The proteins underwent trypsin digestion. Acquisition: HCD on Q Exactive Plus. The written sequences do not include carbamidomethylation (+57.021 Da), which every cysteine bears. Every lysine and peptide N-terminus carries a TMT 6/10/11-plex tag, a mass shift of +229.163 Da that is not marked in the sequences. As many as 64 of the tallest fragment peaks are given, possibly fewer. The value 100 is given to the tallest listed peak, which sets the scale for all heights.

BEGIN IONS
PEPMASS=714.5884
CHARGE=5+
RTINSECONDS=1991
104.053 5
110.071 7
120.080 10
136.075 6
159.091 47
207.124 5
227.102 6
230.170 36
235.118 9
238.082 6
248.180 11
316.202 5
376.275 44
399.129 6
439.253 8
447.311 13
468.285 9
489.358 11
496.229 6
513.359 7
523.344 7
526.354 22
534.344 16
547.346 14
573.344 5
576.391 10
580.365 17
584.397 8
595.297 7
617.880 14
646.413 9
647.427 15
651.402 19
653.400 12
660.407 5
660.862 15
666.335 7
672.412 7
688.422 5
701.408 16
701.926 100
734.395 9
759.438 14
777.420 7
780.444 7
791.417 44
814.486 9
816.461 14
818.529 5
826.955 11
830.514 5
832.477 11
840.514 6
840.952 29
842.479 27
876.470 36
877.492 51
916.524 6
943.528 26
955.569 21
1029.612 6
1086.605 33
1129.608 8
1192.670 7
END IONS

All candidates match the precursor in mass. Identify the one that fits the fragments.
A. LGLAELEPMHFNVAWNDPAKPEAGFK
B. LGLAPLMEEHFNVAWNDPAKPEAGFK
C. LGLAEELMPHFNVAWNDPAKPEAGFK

C (LGLAEELMPHFNVAWNDPAKPEAGFK). Per candidate, the matched b and y ions number 21 for A, 20 for B and 23 for C.

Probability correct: 0.99
Peak assignments: M immonium at 104.053; H immonium at 110.071; F immonium at 120.080; W immonium at 159.091; internal PH-CO at 207.124; internal PE at 227.102; cleaved tag at 230.170; internal PH at 235.118; y1 at 376.275; y6^2 at 439.253; y9^3 at 468.285; internal PHFN at 496.229; b3 at 513.359; y2 at 523.344; internal PAK at 526.354; y3 at 580.365; b4 at 584.397; internal PHFNV at 595.297; y7^2 at 617.880; y4 at 651.402; y8^2 at 653.400; b10^2 at 660.862; internal PHFNVA at 666.335; y9^2 at 701.926; b11^2 at 734.395; y10^2 at 759.438; y5 at 780.444; b12^2 at 791.417; a6 at 814.486; y11^2 at 816.461; b13^2 at 840.952; b6 at 842.479; b14^2 at 876.470; y6 at 877.492; b7 at 955.569; b8 at 1086.605